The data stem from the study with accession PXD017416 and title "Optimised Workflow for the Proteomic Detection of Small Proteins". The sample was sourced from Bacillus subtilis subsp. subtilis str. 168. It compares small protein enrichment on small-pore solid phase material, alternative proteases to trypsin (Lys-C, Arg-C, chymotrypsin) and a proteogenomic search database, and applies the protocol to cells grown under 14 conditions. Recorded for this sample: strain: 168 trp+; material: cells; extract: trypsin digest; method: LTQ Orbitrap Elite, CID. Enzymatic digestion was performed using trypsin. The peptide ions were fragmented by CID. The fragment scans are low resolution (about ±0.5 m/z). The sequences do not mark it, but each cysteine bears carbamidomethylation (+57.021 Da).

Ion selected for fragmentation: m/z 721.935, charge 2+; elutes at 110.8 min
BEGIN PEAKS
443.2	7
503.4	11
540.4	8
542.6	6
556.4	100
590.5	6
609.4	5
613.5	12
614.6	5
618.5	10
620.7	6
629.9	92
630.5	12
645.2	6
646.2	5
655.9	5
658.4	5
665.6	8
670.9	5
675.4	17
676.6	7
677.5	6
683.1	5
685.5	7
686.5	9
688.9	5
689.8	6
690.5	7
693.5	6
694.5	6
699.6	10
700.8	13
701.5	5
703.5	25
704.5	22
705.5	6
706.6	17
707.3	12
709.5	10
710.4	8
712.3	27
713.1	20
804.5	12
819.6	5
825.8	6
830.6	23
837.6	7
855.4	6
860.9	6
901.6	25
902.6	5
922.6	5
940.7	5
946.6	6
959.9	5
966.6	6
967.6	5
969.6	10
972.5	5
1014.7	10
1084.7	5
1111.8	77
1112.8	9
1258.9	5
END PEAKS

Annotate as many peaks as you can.
y4 = 503.4, y10 2+ = 556.4, b6 = 613.5, b6 iso1 = 614.6, y5 = 618.5, y11 2+ = 629.9, y12 2+ = 665.6, y6-H2O = 699.6, y7 = 830.6, y8 = 901.6, y8 iso1 = 902.6, b9-H2O = 922.6, b9 = 940.7, y9 = 1014.7, y10 = 1111.8, y10 iso1 = 1112.8, y11 = 1258.9

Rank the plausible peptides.
LAFPLAIVDEVKK
P(correct): 99%